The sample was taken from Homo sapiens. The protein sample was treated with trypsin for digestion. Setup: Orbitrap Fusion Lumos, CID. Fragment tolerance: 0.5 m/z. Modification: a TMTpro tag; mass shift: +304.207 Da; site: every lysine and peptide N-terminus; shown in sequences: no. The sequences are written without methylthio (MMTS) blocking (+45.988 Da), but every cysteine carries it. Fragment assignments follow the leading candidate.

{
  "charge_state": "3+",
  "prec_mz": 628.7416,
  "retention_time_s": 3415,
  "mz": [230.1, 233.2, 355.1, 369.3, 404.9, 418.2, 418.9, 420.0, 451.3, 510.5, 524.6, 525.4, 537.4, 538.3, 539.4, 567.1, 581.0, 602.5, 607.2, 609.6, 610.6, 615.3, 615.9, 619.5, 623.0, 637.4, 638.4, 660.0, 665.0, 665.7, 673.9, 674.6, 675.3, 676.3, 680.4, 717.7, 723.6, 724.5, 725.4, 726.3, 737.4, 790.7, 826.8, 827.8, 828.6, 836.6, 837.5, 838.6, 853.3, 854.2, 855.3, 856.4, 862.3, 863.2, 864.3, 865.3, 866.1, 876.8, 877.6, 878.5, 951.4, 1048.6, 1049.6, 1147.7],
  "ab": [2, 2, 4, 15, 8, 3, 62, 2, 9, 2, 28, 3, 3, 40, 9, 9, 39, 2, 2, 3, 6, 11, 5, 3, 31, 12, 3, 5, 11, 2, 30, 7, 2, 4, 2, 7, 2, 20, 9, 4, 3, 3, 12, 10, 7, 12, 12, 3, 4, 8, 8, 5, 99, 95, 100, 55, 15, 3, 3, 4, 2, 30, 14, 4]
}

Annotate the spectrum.
b1^2+ 369.3, b2^2+ 418.9, y1 451.3, b4^2+ 524.6, y2 538.3, y2 M+1 539.4, b5^2+ 581.0, p-H2O^3+ 623.0, y3 637.4, y3 M+1 638.4, b7-H2O^2+ 665.0, b7^2+ 673.9, b8^2+ 717.7, y4 724.5, y4 M+1 725.4, b2 836.6, y5 837.5, y5 M+1 838.6, y7 1048.6, y7 M+1 1049.6, y8 1147.7

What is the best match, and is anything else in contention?
KVPNLSVSK - 0.99

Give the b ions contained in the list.
b1, b2, b4, b5, b7 and b8.